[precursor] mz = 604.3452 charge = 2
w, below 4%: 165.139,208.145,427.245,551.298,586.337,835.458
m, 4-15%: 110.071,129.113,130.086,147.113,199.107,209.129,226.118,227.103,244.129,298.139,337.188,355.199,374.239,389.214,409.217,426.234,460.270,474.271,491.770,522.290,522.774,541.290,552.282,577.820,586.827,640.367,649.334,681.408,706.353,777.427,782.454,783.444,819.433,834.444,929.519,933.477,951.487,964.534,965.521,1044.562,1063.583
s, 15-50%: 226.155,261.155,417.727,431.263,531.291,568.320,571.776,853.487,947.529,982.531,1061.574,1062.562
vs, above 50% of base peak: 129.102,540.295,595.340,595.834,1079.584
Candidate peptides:
1) KPEATLHGLNK, probability 99%
Mods: none
Theoretical neutral mass: 1206.6721 Da
Neutral mass: 1206.676 Da
Fragment annotation: {"immonium H": 110.071, "y1-18": 129.102, "y1-17": 130.086, "y1": 147.113, "internal PE-28": 199.107, "b2-18": 208.145, "b2-17": 209.129, "b2": 226.155, "internal PE": 227.103, "y2-17": 244.129, "y2": 261.155, "internal PEA": 298.139, "b3-18": 337.188, "b3": 355.199, "y3": 374.239, "b7(2+)": 389.214, "b8-17(2+)": 409.217, "b8(2+)": 417.727, "b4": 426.234, "y8(2+)": 427.245, "y4": 431.263, "b9(2+)": 474.271, "y9(2+)": 491.770, "b10-18(2+)": 522.290, "b10-17(2+)": 522.774, "b10(2+)": 531.291, "y10(2+)": 540.295, "y5-17": 551.298, "y5": 568.320, "precursor-18(2+)": 595.340, "precursor-17(2+)": 595.834, "b6": 640.367, "internal PEATLH": 649.334, "y6": 681.408, "b7": 777.427, "y7": 782.454, "b8": 834.444, "y8": 853.487, "b9-18": 929.519, "b9": 947.529, "y9": 982.531, "b10": 1061.574, "y10-17": 1062.562, "y10": 1079.584}

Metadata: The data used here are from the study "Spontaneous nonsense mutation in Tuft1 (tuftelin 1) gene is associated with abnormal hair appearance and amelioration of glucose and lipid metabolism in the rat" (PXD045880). The biological source of the sample is Rattus norvegicus. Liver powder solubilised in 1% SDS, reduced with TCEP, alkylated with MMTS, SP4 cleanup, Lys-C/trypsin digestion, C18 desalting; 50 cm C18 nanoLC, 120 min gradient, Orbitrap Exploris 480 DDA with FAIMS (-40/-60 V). Recorded for this sample: strain: BXH6 recombinant inbred; material: liver; genotype: wild type. The protease used was trypsin. Acquisition details: instrument Orbitrap Exploris 480, fragmentation HCD.